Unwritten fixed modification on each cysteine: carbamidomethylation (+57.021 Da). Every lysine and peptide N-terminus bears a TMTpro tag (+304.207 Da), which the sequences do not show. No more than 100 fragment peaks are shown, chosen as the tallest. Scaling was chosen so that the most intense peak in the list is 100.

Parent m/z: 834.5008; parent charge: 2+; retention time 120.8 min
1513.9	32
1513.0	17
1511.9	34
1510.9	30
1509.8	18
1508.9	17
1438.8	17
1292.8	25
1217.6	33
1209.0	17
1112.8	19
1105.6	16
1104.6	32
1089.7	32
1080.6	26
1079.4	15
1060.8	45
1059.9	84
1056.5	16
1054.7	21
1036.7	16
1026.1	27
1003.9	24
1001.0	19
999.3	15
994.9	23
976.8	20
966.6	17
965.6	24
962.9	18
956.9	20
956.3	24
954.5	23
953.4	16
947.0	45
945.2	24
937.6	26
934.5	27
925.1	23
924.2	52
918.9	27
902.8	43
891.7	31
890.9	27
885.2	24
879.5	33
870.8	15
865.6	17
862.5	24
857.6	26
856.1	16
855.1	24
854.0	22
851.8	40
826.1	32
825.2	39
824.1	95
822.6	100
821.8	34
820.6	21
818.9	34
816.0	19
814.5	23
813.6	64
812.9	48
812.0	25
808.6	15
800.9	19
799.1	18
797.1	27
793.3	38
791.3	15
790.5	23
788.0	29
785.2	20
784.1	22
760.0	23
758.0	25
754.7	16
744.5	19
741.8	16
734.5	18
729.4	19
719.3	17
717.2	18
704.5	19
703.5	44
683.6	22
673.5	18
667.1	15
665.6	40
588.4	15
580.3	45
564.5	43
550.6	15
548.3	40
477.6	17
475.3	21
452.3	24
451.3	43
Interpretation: AVIDCAGILK (prob. 0.90)
Modifications: only the fixed ones
Calculated monoisotopic mass: 1666.9937 Da
Precursor error: -4.0 ppm
Backbone bonds with an ion: 7 of 9
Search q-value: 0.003
Labelled peaks:
b(4) 703.5
y(1) 451.3
y(2) 564.5
b(9) 1217.6
b(8) 1104.6
b(6) 934.5
y(7) 1080.6
y(9) 1292.8
y(6) 965.6
b(2) 475.3
b(4) isotope 704.5
y(4) 734.5
y(6) isotope 966.6
b(8) isotope 1105.6
b(3) 588.4

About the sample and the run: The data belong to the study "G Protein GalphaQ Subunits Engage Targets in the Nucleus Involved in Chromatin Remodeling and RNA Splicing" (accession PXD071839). This sample is of Homo sapiens origin. Conditions of this sample: strain: HEK293A; material: cells; extract: streptavidin pulldown of biotinylated proteins; multiplexed conditions: Galphaq(Q209L)-TurboID, Galphaq(wild type)-TurboID, TurboID-CaaX control. The protease used was trypsin. Mass spectrometer: Orbitrap Fusion. Fragmentation method: CID. The fragment scans are low resolution (about ±0.5 m/z).